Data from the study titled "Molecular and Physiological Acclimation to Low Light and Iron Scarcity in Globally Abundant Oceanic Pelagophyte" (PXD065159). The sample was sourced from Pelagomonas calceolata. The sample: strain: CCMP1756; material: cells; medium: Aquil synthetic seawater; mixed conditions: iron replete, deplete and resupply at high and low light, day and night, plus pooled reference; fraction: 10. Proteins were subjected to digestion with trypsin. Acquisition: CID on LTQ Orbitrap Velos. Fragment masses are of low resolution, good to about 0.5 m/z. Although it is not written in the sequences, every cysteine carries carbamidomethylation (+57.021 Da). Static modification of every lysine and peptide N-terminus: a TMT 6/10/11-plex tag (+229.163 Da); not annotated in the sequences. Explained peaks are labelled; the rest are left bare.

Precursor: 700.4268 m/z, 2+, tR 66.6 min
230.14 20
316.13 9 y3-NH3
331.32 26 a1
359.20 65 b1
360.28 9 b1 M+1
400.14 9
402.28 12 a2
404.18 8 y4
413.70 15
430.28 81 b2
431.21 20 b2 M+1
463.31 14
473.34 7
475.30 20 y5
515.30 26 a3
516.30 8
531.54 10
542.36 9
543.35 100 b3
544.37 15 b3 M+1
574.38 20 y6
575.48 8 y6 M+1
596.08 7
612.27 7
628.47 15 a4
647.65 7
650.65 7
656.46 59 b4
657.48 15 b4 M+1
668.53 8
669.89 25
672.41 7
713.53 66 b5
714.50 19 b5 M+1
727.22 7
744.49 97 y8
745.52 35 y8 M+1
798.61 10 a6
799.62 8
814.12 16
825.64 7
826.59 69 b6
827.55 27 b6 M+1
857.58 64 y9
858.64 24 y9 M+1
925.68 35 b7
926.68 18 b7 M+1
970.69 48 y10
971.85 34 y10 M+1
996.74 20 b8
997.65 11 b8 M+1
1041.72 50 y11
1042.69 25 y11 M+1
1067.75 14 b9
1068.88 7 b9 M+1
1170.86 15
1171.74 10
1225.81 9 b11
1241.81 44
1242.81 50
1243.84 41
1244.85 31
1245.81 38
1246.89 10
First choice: EALLGLVAATGR [99%]
Chemical formula: C59[13C]4H111N16[15N]O18; Theoretical neutral mass: 1398.8398 Da; Mass error: -0.5 ppm; Explained intensity: 73%; Cleavages seen: 10 of 11; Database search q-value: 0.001; From protein: Ribosome assembly protein 3 (PCAL00307_LOCUS18876, A0A7S4A4J8); Species: Pelagomonas calceolata; Precursor neutral mass: 1398.839 Da